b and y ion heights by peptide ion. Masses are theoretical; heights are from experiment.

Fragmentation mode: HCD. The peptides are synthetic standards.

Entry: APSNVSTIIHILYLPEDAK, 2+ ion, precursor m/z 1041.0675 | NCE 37
147.113 16 "y1"
169.097 16 "b2"
218.150 31 "y2"
256.129 7 "b3"
333.177 24 "y3"
462.219 10 "y4"
469.241 17 "b5"
510.777 15 "b10²⁺"
556.273 4 "b6"
559.272 100 "y5"
567.319 5 "b11²⁺"
657.320 3 "b7"
672.356 24 "y6"
770.404 7 "b8"
835.420 11 "y7"
883.488 9 "b9"
948.504 11 "y8"
1020.547 17 "b10"
1061.588 6 "y9"
1133.631 11 "b11"
1198.647 10 "y10"
1246.715 7 "b12"
1311.731 4 "y11"
1409.779 5 "b13"
1612.895 2 "y14"

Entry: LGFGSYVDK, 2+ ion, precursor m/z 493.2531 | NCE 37
147.113 33 "y1"
171.113 46 "b2"
262.140 100 "y2"
262.639 1 "y4²⁺"
306.155 1 "y5²⁺"
318.181 2 "b3"
361.208 70 "y3"
375.203 2 "b4"
408.200 4 "y7²⁺"
462.235 1 "b5"
524.271 25 "y4"
611.304 24 "y5"
668.325 70 "y6"
815.393 22 "y7"
872.415 53 "y8"

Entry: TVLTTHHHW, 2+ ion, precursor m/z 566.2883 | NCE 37
201.123 100 "b2"
205.097 15 "y1"
308.641 7 "y4²⁺"
314.207 6 "b3"
342.156 66 "y2"
359.164 8 "y5²⁺"
409.688 11 "y6²⁺"
466.230 15 "y7²⁺"
479.215 45 "y3"
616.274 16 "y4"
653.362 5 "b6"
717.322 18 "y5"
790.421 7 "b7"
818.369 36 "y6"
927.480 3 "b8"
931.453 59 "y7"

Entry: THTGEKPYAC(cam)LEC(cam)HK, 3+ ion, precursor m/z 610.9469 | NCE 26
147.113 7 "y1"
239.114 57 "b2"
284.172 3 "y2"
340.162 8 "b3"
423.683 1 "y6²⁺"
444.202 4 "y3"
457.722 2 "b8²⁺"
459.202 2 "y7²⁺"
493.241 3 "b9²⁺"
526.226 2 "b5"
573.245 8 "y4"
573.256 8 "b10²⁺"
589.260 12 "y9²⁺"
629.798 1 "b11²⁺"
653.308 6 "y10²⁺"
654.321 2 "b6"
686.329 4 "y5"
694.319 3 "b12²⁺"
746.340 26 "y12²⁺"
774.334 2 "b13²⁺"
796.863 100 "y13²⁺"
842.864 5 "b14²⁺"
846.360 7 "y6"
917.397 6 "y7"
1080.460 2 "y8"
1177.513 8 "y9"

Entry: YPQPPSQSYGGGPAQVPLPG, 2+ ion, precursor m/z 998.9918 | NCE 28
173.092 100 "y2"
383.229 25 "y4"
389.182 5 "b3"
482.297 7 "y5"
798.378 4 "b7"
885.410 6 "b8"
1048.473 6 "b9"
1105.495 3 "b10"
1162.516 5 "b11"
1219.538 24 "b12"
1387.628 7 "b14"
1515.686 11 "b15"
1614.755 22 "b16"
1824.891 2 "b18"

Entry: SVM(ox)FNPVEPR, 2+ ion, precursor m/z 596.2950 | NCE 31
175.119 19 "y1"
187.108 20 "b2"
272.172 49 "y2"
299.171 5 "y5²⁺"
334.143 28 "b3"
401.214 9 "y3"
481.212 4 "b4"
500.283 6 "y4"
503.245 12 "y8²⁺"
595.254 4 "b5"
597.336 100 "y5"
711.378 36 "y6"
858.447 49 "y7"
1005.482 19 "y8"

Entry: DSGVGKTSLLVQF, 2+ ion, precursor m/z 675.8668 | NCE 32
166.086 47 "y1"
203.066 12 "b2"
260.088 23 "b3"
294.145 96 "y2"
359.156 23 "b4"
393.213 14 "y3"
416.178 7 "b5"
423.222 9 "b9²⁺"
479.764 11 "b10²⁺"
506.297 4 "y4"
529.298 3 "b11²⁺"
544.273 17 "b6"
645.320 14 "b7"
732.352 17 "b8"
845.436 80 "b9"
935.556 2 "y8"
958.520 100 "b10"
992.578 13 "y9"
1057.589 43 "b11"
1091.646 1 "y10"
1185.647 4 "b12"

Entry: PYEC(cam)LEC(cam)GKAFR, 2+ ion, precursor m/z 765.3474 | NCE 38
175.119 66 "y1"
261.123 94 "b2"
322.187 16 "y2"
390.166 52 "b3"
393.224 32 "y3"
521.319 5 "y4"
550.197 24 "b4"
570.768 12 "y9²⁺"
578.341 43 "y5"
635.289 16 "y10²⁺"
716.821 9 "y11²⁺"
738.372 92 "y6"
792.323 6 "b6"
867.414 100 "y7"
980.498 63 "y8"
1140.529 93 "y9"
1269.571 90 "y10"
1432.635 40 "y11"

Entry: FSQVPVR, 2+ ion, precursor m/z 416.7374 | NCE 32
175.119 94 "y1"
235.108 15 "b2"
371.240 100 "y3"
470.309 55 "y4"
598.367 77 "y5"
685.399 90 "y6"